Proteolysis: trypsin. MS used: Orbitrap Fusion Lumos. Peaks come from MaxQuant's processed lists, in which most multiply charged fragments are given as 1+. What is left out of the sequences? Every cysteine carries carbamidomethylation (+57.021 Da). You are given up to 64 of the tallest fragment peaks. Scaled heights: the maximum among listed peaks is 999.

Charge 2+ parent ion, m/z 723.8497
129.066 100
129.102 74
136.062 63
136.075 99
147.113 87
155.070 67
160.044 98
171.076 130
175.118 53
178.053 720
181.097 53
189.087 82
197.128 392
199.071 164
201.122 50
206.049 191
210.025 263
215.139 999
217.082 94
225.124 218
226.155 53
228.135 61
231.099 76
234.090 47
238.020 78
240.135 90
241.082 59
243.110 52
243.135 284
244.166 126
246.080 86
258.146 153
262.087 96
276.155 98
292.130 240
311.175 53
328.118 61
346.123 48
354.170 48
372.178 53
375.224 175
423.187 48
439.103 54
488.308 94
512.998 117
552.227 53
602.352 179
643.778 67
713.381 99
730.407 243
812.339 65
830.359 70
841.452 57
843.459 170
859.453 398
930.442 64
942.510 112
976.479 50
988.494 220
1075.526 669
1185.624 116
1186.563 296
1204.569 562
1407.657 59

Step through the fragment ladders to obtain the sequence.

In neutral form, the 2+ precursor at m/z 723.8497 has a mass of 1445.685 Da.

y series, C-terminal residue first, counted from water plus a proton (19.018):
y1 147.113: +128.095 = K
y2 276.155: +129.042 = possibly E
y3 375.224: +99.069 = V
y4 488.308: +113.084 = L/I
y5 602.352: +114.044 = N
y6 730.407: +128.055 = Q
y7 859.453: +129.046 = E
y8 988.494: +129.041 = E
y9 1075.526: +87.032 = S
y10 1204.569: +129.043 = E
MH+ minus the last y ion: 242.12 = a gap consistent with E + L/I, or K + N

b ladder, starting at 1.007 for a proton, read from the N-terminus:
b2 243.135: +242.128 = a gap consistent with E + L/I, or K + N
b3 372.178: +129.043 = E

Partial sequence: [gap 242.128]ESEEQNLV[gap 129.042]K. Read L as L or I.

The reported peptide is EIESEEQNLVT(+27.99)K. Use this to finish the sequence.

EI weighs 242.127, for the gap of 242.128.
T(+27.99) weighs 129.043, for the gap of 129.042.
The peptide's calculated mass is 1445.689 Da.

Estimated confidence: 0.90
Explained peaks: 129.102 is y1-H2O, 147.113 is y1, 189.087 is int ES-CO, 199.071 is int ES-H2O, 215.139 is a2, 217.082 is int ES, 225.124 is b2-H2O, 228.135 is int NL, 243.110 is int QN, 243.135 is b2, 258.146 is y2-H2O, 276.155 is y2, 346.123 is int ESE, 354.170 is b3-H2O, 372.178 is b3, 375.224 is y3, 488.308 is y4, 602.352 is y5, 713.381 is y6-NH3, 730.407 is y6, 859.453 is y7, 988.494 is y8, 1075.526 is y9, 1186.563 is y10-H2O, 1204.569 is y10